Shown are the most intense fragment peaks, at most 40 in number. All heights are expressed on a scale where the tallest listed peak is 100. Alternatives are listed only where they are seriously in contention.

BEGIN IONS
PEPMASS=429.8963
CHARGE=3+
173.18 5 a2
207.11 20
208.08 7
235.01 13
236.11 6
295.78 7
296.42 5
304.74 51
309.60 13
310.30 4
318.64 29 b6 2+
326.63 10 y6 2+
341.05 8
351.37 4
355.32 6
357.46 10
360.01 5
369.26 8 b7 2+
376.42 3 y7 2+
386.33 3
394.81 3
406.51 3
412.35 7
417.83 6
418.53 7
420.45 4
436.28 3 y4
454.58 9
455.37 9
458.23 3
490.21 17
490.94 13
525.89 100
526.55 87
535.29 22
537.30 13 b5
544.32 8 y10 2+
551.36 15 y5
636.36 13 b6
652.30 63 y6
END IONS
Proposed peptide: SIHQAVTDAFAK
Est. probability: 0.99
Modifications: none; Elemental formula: C57H90N16O18; Precursor mass error: +4.0 ppm; Bonds covered: 5 of 11; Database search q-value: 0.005; Measured neutral mass: 1286.667 Da; Order taken from the database: S1-I2, H3-A5, A9-K12

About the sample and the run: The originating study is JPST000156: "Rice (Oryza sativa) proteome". Species: Oryza sativa. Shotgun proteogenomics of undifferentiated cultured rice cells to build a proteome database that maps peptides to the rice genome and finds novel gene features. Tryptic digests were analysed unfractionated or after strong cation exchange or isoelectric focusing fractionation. Sample conditions: material: undifferentiated cultured cells; extract: tryptic digest; fraction: IEF fraction 4. Protein digestion was performed with trypsin. Measured on LTQ Orbitrap. Fragment tolerance: 0.5 m/z.